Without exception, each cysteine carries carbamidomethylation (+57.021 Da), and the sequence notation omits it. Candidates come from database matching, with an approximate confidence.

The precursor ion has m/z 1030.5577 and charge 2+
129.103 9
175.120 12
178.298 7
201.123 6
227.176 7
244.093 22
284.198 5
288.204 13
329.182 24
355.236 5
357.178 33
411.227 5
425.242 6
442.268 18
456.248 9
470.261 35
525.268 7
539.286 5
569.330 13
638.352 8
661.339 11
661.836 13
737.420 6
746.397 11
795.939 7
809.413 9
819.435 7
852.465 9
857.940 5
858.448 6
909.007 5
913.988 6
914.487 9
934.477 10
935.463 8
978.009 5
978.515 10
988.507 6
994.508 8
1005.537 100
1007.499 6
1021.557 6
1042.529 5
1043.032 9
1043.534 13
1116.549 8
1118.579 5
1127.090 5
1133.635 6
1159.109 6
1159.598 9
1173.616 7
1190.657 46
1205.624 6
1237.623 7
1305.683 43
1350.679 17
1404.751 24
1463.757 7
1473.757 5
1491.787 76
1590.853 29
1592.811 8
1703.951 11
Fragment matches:
175.120,y1
288.204,y2
809.413,y7
1005.537,y9
1133.635,y10
1190.657,y11
1305.683,y12
1404.751,y13
1491.787,y14
746.397,y14 2+
1590.853,y15
1703.951,y16
852.465,y16 2+
909.007,y17 2+
244.093,b3
357.178,b4
470.261,b5
569.330,b6
988.507,y9-NH3
638.352,b7-H2O
737.420,b8-H2O
329.182,a4
442.268,a5
1021.557,precursor-H2O 2+
227.176,internal-IL
Assignment: AGDILVSVDGKPVSSFAELR - very strong
Modifications: none
Theoretical neutral mass: 2059.0950 Da
Stretches of unproven order: A1-D3, P12-V13, S14-E18

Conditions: The digestion used trypsin. The measurements used Orbitrap Fusion Lumos as the mass spectrometer and HCD for fragmentation.